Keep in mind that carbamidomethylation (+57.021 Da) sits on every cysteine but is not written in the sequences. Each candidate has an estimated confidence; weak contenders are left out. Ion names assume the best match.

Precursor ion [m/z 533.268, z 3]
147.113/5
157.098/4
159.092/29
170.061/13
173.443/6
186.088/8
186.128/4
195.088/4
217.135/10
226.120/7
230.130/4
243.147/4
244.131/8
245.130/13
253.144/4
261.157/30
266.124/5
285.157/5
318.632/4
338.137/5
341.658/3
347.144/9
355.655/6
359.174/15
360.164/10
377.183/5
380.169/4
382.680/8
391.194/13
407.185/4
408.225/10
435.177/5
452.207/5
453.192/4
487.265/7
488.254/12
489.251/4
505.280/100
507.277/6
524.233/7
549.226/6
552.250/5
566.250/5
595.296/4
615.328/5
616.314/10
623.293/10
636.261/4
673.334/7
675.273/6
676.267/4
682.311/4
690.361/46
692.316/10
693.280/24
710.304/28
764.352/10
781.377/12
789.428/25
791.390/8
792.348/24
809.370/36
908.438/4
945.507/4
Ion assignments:
- 505.28: y4
- 690.36: y6
- 809.37: b8
- 261.16: y2
- 159.09: imm(W)
- 710.30: b7
- 789.43: y7
- 792.35: b8-NH3
- 693.28: b7-NH3
- 359.17: int PFN
- 391.19: y3-NH3
- 245.13: int PF
- 488.25: y4-NH3
- 781.38: a8
- 616.31: y5-NH3
- 408.23: y3
- 217.14: int PF-CO
- 347.14: b7-NH3 2+
- 244.13: y2-NH3
- 186.09: int GQ
- 673.33: y6-NH3
- 487.27: y4-H2O
- 226.12: int QP
- 549.23: b5-NH3
- 355.66: b7 2+
- 452.21: b4
- 285.16: int VGQ
- 266.12: int AGH
- 566.25: b5
- 147.11: y1
- 318.63: b6-NH3 2+
- 636.26: b6-NH3
- 195.09: int GH
- 157.10: int GV
- 253.14: y4 2+
- 682.31: a7
- 908.44: b9
- 230.13: a2
- 243.15: y2-H2O
- 380.17: int AGHN
- 945.51: y9
Best match: WAGHNSGVVGQPFNK
Confidence: 99%
Calculated monoisotopic mass: 1596.7797 Da | Matched intensity: 79% | Bond coverage: 10 of 14 | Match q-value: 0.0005 | From protein: Major outer membrane protein (HMPREF0397_1003, D5RCR8) | Neutral mass: 1596.782 Da | Residues whose order the peaks leave open: W1-H4, G10-Q11

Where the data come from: This sample is of Fusobacterium nucleatum subsp. nucleatum ATCC 23726 origin. Recorded for this sample: strain: ATCC 23726. The protease here was trypsin. Which instrument and fragmentation? Orbitrap Fusion and HCD.